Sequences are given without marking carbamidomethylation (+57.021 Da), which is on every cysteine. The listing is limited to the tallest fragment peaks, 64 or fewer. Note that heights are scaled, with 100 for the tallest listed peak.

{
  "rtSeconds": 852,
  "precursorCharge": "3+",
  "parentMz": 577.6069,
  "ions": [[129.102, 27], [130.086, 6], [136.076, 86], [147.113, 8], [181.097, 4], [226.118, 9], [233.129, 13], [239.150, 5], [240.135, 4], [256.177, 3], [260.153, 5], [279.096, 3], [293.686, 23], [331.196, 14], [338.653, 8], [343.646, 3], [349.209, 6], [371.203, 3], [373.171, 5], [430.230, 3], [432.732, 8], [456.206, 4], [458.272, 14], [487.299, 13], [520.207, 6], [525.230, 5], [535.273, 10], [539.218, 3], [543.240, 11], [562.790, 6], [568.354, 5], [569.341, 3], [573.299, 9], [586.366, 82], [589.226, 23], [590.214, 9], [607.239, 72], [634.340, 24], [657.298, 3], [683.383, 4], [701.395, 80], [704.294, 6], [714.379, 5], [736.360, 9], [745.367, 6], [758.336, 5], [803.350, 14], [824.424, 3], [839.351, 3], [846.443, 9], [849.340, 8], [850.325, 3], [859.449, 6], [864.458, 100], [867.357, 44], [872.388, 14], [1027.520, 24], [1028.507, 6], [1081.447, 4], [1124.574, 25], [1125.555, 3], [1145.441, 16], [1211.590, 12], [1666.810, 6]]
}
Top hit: KEDM(ox)SPYYDVRPSK - 99%
Chemical formula: C75H115N19O26S; Calculated monoisotopic mass: 1729.7981 Da; Precursor mass error: +0.4 ppm; Bond coverage: 10 of 13; Protein: Peptidase M20 dimerisation domain-containing protein (SMACR_05132, A0A8S8ZRJ3); Position in protein: 108-121; Taxon: Sordaria macrospora; Precursor neutral mass: 1729.799 Da; Residues whose order the peaks leave open: K1-D3, P12-S13
Peaks accounted for:
| m/z | ion |
|---|---|
| 864.46 | y7 |
| 136.08 | immonium Y |
| 586.37 | y5 |
| 701.40 | y6 |
| 607.24 | b5 |
| 867.36 | b7 |
| 129.10 | y1-H2O |
| 1124.57 | y9 |
| 1027.52 | y8 |
| 589.23 | b5-H2O |
| 293.69 | y5^2+ |
| 1145.44 | b9 |
| 331.20 | y3 |
| 487.30 | y4 |
| 543.24 | b5-CH4SO |
| 846.44 | y7-H2O |
| 590.21 | b5-NH3 |
| 849.34 | b7-H2O |
| 432.73 | y7^2+ |
| 147.11 | y1 |
| 562.79 | y9^2+ |
| 520.21 | b4 |
| 130.09 | y1-NH3 |
| 704.29 | b6 |
| 568.35 | y5-H2O |
| 373.17 | b3 |
| 456.21 | b4-CH4SO |
| 1081.45 | b9-CH4SO |
| 683.38 | y6-H2O |
| 240.14 | b2-H2O |
| 850.33 | b7-NH3 |
| 569.34 | y5-NH3 |
| 371.20 | int DVR |
| 343.65 | b6-H2O^2+ |
| 279.10 | int YD |
| 256.18 | int VR |
Further peaks fit a co-eluting peptide: YQEHVTNPQVADTTK, charge 3, m/z 577.62; its peaks: y3 349.21, y5 535.27, y6 634.34, b5 657.30, y8 859.45, b7 872.39

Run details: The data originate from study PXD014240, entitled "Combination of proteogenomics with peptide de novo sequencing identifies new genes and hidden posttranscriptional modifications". The sample comes from Sordaria macrospora. Conditions of this sample: strain: R19027 (wild type); genotype: wild type; genome: PRJNA391581; material: mycelium; time: 7 days; medium: BMM liquid medium; method: trypsin digestion, pH 8. Digestion: trypsin.